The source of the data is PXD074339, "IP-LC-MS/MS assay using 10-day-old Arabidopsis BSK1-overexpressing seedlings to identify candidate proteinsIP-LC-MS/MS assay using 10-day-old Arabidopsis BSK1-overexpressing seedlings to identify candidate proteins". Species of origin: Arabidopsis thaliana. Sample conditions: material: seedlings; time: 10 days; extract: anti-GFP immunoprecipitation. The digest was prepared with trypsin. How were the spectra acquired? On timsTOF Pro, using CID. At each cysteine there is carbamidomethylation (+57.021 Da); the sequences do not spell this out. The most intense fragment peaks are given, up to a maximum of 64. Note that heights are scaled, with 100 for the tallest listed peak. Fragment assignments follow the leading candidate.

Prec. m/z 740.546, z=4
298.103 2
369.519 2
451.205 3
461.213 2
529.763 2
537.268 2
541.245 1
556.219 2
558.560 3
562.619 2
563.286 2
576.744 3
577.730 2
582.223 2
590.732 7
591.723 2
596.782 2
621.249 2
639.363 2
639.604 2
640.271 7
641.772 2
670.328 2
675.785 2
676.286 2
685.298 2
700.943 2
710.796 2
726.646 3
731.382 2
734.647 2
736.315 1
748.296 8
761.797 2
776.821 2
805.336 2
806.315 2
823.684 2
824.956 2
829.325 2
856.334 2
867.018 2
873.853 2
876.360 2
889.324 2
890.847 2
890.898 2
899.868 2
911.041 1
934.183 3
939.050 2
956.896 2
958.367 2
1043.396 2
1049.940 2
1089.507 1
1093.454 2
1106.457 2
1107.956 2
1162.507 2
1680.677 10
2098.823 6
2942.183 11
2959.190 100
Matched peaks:
ion	m/z
y_4	451.205
y_6	748.296
y_13++	761.797
y_15	1680.677
y_17+++	639.604
b_6	889.324
b_8	1043.396
b_9++	590.732
b_10++	640.271
b_11++	675.785
b_14++	856.334
b_15++	899.868
b_18	2098.823
b_19++	1106.457
b_9-NH3++	582.223
b_12-NH3++	710.796
b_15-H2O++	890.847
prec	2959.190
b_11++ iso1	676.286
Assignment: CWN(-17.03)CREPGHVASNCSNEGICHSCGK (prob. 35%)
Measured neutral mass: 2958.155 Da